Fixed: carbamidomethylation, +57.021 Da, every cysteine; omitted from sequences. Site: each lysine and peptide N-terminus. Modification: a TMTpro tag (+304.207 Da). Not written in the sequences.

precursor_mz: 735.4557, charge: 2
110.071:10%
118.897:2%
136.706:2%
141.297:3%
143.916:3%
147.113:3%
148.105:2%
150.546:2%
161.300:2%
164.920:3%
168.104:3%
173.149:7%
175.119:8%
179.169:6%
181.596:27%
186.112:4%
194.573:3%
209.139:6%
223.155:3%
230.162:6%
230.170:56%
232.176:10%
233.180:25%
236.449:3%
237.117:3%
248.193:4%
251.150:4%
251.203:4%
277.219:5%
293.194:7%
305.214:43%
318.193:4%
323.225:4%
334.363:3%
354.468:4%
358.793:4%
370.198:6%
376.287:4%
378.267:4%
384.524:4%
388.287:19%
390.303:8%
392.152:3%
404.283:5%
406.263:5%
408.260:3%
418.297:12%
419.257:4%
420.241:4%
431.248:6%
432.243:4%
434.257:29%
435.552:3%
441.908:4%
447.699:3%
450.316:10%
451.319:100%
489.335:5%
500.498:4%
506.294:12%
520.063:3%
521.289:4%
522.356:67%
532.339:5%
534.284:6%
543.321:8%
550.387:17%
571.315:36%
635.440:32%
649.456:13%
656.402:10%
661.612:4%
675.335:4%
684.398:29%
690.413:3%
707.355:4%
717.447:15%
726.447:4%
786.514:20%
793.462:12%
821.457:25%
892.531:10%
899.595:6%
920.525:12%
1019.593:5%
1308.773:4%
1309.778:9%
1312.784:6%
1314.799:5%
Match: EHLHVVK
Certainty: near certain, 99%
PTMs: only the fixed ones
Formula: C55[13C]14H114N14[15N]4O16
Mass error: -2.9 ppm
Explained intensity: 43%
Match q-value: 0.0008
Protein match: Protein ERGIC-53 (Lman1, Q9D0F3)
Location: 448-454
Neutral mass: 1468.897 Da
Residues whose order the peaks leave open: none
Identified fragments:
y1	451.319
intact tag	305.214
b2	571.315
b3	684.398
b1	434.257
b4	821.457
y4	786.514
y2	550.387
y3	649.456
a4	793.462
b5	920.525
a3	656.402
a5	892.531
Imm-H	110.071
a2	543.321
y5	899.595
a1	406.263
b6	1019.593
parent-H2O 2+	726.447

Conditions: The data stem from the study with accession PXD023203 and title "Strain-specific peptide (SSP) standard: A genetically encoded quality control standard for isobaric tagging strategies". Sample: Mus musculus. Sample conditions: material: liver; mixed channels: liver from 8 mouse strains (129S1/SvImJ, A/J, C57BL/6J, CAST/EiJ, NOD/ShiLtJ, NZO/HlLtJ, PWK/PhJ, WSB/EiJ). The sample was digested using trypsin. Measured on Orbitrap Eclipse (HCD).